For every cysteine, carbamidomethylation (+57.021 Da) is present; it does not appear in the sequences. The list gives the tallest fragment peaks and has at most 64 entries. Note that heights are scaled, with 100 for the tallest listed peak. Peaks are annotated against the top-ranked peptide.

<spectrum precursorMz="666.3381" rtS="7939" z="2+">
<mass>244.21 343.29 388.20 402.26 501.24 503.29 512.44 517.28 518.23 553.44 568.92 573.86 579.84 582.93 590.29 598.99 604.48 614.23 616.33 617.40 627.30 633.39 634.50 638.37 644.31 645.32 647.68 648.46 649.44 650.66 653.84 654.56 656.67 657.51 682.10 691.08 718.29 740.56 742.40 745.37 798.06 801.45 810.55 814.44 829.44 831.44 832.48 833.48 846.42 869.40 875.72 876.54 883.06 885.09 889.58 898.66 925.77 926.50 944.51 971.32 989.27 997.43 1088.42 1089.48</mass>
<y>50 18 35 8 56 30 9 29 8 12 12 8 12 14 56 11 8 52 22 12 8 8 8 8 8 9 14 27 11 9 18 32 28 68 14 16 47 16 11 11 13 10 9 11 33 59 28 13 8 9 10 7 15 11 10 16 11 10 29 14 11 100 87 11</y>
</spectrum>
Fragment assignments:
y2 +PK: 244.21
y3 +V: 343.29
y4 +C: 503.29
y5 +S: 590.29
y6 +Q: 718.29
y7 +L: 831.44
y8 +I: 944.51
y10++ +DV: 579.84
b3 +(+42.01)-MDV: 388.20
b4 +I: 501.24
b5 +L: 614.23
b6 +Q: 742.40
b7 +S: 829.44
b9 +CV: 1088.42
y7-NH3: 814.44
y8-H2O: 926.50
a7: 801.45
precursor-H2O++: 657.51
y7 13C: 832.48
b9 13C: 1089.48
Suggested sequence: (+42.01)-MDVILQSCVPK (0.99)
Monoisotopic mass: 1330.6625 Da; Intensity explained: 52%; Backbone bonds with an ion: 8 of 10; Protein's organism: Magallana gigas; Measured neutral mass: 1330.662 Da

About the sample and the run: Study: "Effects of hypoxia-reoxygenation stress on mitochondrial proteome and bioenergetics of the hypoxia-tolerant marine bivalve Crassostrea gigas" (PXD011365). The sample analysed here came from Magallana gigas. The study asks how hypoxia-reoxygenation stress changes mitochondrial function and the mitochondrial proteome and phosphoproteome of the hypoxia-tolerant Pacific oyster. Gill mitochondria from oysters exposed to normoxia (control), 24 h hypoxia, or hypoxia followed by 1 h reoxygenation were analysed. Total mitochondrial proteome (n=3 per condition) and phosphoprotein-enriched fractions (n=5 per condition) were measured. The sample: material: gill mitochondria; extract: phosphoprotein-enriched mitochondrial proteins. Enzymatic digestion was performed using trypsin. The peptide ions were fragmented by CID. Fragment m/z values are accurate only to about 0.5.